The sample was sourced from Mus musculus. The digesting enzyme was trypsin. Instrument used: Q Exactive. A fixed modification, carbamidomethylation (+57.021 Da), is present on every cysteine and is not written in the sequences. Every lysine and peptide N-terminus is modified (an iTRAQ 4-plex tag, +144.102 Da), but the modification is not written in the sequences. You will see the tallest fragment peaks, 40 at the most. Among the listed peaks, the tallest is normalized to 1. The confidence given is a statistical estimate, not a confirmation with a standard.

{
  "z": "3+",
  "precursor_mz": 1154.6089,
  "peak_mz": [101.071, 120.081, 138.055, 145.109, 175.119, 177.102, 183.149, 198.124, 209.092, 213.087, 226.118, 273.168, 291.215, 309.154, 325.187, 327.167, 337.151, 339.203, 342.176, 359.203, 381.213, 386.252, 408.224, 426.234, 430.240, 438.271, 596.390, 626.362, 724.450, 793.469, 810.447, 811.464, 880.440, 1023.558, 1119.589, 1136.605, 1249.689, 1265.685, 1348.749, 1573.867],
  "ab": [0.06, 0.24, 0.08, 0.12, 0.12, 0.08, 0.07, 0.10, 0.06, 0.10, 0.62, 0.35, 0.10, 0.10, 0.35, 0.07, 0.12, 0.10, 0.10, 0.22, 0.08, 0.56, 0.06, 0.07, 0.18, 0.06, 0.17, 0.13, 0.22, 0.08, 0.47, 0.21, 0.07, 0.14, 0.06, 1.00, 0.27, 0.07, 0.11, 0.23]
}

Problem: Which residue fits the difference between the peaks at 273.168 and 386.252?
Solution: Difference 113.084, in line with leucine or isoleucine (L/I) (residue mass 113.084).

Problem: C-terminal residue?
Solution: R, arginine.

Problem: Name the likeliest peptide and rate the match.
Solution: QIPLQSPDLEFGSGFQPQVLPTQPSPVAPSR, 99%

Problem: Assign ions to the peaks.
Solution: 175.119 = y1, 359.203 = y3, 430.240 = y4, 626.362 = y6, 810.447 = y8, 1136.605 = y11, 1249.689 = y12, 1348.749 = y13, 1573.867 = y15, 273.168 = b1, 386.252 = b2, 596.390 = b4, 724.450 = b5, 1023.558 = b8, 1265.685 = b10, 342.176 = y3-NH3, 1119.589 = y11-NH3, 793.469 = b6-H2O, 198.124 = int QP-CO, 213.087 = int PD, 226.118 = int QP, 309.154 = int PTQ-H2O, 325.187 = int PQV, 327.167 = int PTQ, 339.203 = int PLQ, 381.213 = int PSPV, 426.234 = int PLQS, 438.271 = int PQVL, 101.071 = imm. Q, 120.081 = imm. F, 145.109 = intact tag

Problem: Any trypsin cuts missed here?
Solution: No, none.